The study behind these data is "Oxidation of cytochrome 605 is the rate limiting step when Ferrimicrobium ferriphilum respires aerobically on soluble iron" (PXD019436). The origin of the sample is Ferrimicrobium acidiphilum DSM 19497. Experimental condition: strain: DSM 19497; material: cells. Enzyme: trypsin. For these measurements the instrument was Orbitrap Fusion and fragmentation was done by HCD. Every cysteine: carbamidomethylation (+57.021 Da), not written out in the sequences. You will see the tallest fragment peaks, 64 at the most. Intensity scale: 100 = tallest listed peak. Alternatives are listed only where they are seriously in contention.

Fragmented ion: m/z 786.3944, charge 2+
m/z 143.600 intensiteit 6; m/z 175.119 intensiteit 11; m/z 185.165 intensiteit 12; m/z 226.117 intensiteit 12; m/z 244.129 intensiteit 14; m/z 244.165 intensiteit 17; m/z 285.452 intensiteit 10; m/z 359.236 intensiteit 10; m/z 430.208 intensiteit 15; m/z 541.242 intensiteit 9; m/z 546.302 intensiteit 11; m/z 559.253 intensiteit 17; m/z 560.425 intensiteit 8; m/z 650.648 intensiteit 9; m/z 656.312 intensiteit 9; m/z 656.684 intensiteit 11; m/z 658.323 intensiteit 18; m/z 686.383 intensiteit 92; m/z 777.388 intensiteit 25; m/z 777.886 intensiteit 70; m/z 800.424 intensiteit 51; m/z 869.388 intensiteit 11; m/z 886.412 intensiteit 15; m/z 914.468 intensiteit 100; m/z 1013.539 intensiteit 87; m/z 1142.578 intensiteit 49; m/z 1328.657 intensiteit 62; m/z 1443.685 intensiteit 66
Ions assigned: y_1 = 175.119 | y_3 = 359.236 | y_6 = 686.383 | y_7 = 800.424 | y_8 = 914.468 | y_9 = 1013.539 | y_10 = 1142.578 | y_11 = 1328.657 | y_12 = 1443.685 | b_2 = 244.129 | b_3 = 430.208 | b_4 = 559.253 | b_5 = 658.323 | b_7 = 886.412 | b_2-H2O = 226.117 | b_4-H2O = 541.242 | precursor-H2O^2+ = 777.388 | precursor-NH3^2+ = 777.886
Match: KDWEVNNPTELAR (confidence 99%)
Modifications: none | Chemical formula: C68H106N20O23 | Calculated mass: 1570.7740 Da | Error: +0.2 ppm | Intensity explained: 87% | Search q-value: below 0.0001 | Protein match: Catalase-peroxidase (katG, A0A0D8FQQ1) | Location: 496-508 | Measured neutral mass: 1570.774 Da | Residues whose order the peaks leave open: P8-E10, L11-A12